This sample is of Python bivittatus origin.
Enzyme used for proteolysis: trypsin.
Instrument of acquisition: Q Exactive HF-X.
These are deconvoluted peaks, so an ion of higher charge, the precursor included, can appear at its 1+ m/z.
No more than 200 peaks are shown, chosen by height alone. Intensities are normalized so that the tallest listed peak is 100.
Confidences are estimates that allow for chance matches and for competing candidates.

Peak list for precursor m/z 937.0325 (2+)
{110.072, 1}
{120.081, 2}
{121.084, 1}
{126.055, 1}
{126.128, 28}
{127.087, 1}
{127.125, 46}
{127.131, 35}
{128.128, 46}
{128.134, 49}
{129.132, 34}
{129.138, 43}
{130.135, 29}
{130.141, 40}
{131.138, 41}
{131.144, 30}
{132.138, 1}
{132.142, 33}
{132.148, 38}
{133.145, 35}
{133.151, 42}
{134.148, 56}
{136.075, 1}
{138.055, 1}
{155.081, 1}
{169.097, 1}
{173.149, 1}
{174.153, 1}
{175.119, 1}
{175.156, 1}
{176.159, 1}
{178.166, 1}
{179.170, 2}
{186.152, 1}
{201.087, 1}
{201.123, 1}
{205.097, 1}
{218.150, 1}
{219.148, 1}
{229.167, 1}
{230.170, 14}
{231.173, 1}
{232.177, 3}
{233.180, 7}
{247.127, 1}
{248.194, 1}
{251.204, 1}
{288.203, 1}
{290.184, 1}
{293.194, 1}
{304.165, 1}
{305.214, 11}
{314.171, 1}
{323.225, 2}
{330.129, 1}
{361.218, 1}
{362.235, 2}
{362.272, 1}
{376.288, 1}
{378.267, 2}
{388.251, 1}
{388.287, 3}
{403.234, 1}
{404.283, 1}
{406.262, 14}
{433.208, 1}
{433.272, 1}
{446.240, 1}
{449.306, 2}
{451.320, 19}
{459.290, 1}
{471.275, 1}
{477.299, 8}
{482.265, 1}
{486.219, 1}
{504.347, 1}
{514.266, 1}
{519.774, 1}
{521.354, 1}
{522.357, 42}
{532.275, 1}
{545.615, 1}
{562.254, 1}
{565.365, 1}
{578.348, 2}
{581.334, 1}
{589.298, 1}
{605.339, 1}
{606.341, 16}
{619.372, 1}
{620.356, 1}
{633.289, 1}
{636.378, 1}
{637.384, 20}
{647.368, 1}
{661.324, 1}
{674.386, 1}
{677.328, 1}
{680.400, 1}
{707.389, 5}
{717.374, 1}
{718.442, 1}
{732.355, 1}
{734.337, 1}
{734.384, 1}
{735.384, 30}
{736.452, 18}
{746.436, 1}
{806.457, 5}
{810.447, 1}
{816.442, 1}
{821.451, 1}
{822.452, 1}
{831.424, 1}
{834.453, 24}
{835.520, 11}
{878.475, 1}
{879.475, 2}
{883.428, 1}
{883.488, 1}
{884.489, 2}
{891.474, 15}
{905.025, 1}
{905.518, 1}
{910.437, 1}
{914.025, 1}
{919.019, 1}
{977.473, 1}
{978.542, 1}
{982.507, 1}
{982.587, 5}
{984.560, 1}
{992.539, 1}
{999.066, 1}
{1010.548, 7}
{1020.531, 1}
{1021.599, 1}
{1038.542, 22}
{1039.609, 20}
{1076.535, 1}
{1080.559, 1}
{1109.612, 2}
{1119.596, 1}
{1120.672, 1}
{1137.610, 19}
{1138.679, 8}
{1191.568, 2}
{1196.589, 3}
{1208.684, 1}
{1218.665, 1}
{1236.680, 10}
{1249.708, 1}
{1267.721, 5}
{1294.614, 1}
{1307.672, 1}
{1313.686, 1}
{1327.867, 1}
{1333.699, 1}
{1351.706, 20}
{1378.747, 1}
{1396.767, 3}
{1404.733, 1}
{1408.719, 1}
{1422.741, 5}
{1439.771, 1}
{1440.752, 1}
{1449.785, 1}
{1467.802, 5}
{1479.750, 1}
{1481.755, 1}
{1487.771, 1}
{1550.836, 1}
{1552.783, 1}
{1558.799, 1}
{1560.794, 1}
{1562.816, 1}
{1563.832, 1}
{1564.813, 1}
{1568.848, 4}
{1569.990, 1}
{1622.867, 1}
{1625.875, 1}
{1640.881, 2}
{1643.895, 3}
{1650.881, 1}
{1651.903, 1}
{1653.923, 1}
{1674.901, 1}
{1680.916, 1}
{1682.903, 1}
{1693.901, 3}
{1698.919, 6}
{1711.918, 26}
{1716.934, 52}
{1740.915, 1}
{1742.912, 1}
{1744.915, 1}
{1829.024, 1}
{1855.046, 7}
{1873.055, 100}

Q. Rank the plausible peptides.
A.
* [+304.2071]-TAEEVGFVVDAK[+304.2071] - 0.99

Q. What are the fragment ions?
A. 120.081 immonium F, 121.084 immonium F 13C, 126.128 reporter ion, 127.125 reporter ion, 127.131 reporter ion, 128.128 reporter ion, 128.134 reporter ion, 129.132 reporter ion, 129.138 reporter ion, 130.135 reporter ion, 130.141 reporter ion, 131.138 reporter ion, 131.144 reporter ion, 132.138 reporter ion, 132.142 reporter ion, 132.148 reporter ion, 133.145 reporter ion, 133.151 reporter ion, 134.148 reporter ion, 201.087 internal AE, 205.097 internal GF, 304.165 internal VGF, 305.214 cleaved tag, 314.171 internal VVD, 330.129 internal AEE, 378.267 a(1), 403.234 internal VGFV, 406.262 b(1), 433.208 internal EVGF, 449.306 a(2), 451.320 y(1), 459.290 b(2)-H2O, 477.299 b(2), 504.347 y(2)-H2O, 522.357 y(2), 578.348 a(3), 606.341 b(3), 619.372 y(3)-H2O, 620.356 y(3)-NH3, 637.384 y(3), 707.389 a(4), 717.374 b(4)-H2O, 718.442 y(4)-H2O, 735.384 b(4), 736.452 y(4), 806.457 a(5), 816.442 b(5)-H2O, 834.453 b(5), 835.520 y(5), 891.474 b(6), 982.587 y(6), 1010.548 a(7), 1020.531 b(7)-H2O, 1021.599 y(7)-H2O, 1038.542 b(7), 1039.609 y(7), 1109.612 a(8), 1119.596 b(8)-H2O, 1120.672 y(8)-H2O, 1137.610 b(8), 1138.679 y(8), 1208.684 a(9), 1218.665 b(9)-H2O, 1236.680 b(9), 1249.708 y(9)-H2O, 1267.721 y(9), 1333.699 b(10)-H2O, 1351.706 b(10), 1378.747 y(10)-H2O, 1396.767 y(10), 1404.733 b(11)-H2O, 1422.741 b(11), 1449.785 y(11)-H2O, 1467.802 y(11), 1873.055 parent

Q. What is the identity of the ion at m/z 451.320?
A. The identity of the m/z 451.320 peak is y(1): the last residue (K), charge 1+.

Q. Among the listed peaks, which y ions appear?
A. y1, y2, y3, y4, y5, y6, y7, y8, y9, y10 and y11.

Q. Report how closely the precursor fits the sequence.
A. Calculated m/z 937.0318 implies an error of +0.8 ppm.

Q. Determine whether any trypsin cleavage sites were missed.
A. Missed cleavages: none.